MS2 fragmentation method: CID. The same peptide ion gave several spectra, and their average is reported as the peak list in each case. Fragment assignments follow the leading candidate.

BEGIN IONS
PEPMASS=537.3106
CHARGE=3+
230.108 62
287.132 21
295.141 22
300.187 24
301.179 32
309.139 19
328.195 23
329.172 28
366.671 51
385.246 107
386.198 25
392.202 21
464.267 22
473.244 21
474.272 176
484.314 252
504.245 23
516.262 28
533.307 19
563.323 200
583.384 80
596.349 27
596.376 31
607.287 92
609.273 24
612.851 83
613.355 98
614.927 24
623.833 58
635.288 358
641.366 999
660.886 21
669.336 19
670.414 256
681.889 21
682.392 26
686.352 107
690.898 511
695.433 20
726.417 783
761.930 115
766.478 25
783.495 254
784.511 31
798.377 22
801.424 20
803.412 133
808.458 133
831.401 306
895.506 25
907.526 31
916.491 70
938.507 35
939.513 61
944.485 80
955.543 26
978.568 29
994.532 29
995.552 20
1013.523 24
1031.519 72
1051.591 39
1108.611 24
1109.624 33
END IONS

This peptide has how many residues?
The peptide is 15 residues long.

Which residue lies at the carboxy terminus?
Arginine (R).

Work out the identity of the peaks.
y3+ +WLR (474.272), y5+ +PD (686.352), y7+ +LR (955.543), y9++ +GI (563.323), y10++ +V (612.851), y11++ +G (641.366), y12++ +V (690.898), y13++ +A (726.417), y14++ +A (761.930), b3+ +SAA (230.108), b4+ +V (329.172), b5+ +G (386.198), y5-NH3+ (669.336), y7-NH3+ (938.507), y8-NH3+ (1051.591), y9-NH3+ (1108.611), y12-H2O++ (681.889), y12-NH3++ (682.392), b10-NH3+ (907.526), a4+ (301.179), y10++ 13C (613.355), y9-NH3+ 13C (1109.624)

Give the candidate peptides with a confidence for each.
SAAVGVGILRPDWLR
P(correct): 0.99
Next best: none